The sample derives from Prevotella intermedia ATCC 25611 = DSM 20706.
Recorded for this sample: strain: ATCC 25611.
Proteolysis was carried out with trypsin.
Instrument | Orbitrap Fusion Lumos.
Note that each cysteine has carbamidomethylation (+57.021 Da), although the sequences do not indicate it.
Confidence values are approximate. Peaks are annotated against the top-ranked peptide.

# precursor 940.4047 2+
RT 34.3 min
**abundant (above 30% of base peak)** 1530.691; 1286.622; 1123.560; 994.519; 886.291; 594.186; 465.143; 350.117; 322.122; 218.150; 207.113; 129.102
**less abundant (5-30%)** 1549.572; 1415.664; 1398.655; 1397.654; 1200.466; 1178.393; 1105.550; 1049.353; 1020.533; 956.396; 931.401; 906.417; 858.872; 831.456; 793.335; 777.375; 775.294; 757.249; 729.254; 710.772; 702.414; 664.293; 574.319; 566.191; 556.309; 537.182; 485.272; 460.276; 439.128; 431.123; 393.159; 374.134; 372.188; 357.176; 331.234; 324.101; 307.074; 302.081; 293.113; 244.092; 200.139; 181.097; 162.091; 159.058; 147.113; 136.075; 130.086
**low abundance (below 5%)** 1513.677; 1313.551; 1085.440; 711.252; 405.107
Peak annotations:
129.102	y1-H2O
130.086	y1-NH3
136.075	imm. Y
147.113	y1
162.091	a1
200.139	y2-H2O
218.150	y2
244.092	internal-NE
293.113	internal-EY
322.122	a2
331.234	y3
350.117	b2
357.176	internal-NEI
372.188	internal-EKN
405.107	internal-CDE
460.276	y4
465.143	b3
485.272	internal-KNEI
537.182	internal-DEYE
556.309	y5-H2O
566.191	a4
574.319	y5
594.186	b4
702.414	y6
710.772	b10++
729.254	a5
757.249	b5
775.294	b11++
831.456	y7
886.291	b6
931.401	prec-H2O++
994.519	y8
1049.353	b7
1105.550	y9-H2O
1123.560	y9
1178.393	b8
1286.622	y10
1397.654	y11-H2O
1398.655	y11-H2O iso1
1415.664	y11
1513.677	y12-NH3
1530.691	y12
1549.572	b11
Call: (+26)-YCDEYEYEKNEIAK - good, 90%
Modifications: an acetaldehyde adduct on the N-terminus; Calculated monoisotopic mass: 1878.7982 Da; Intensity explained: 83%; Bonds covered: 12 of 13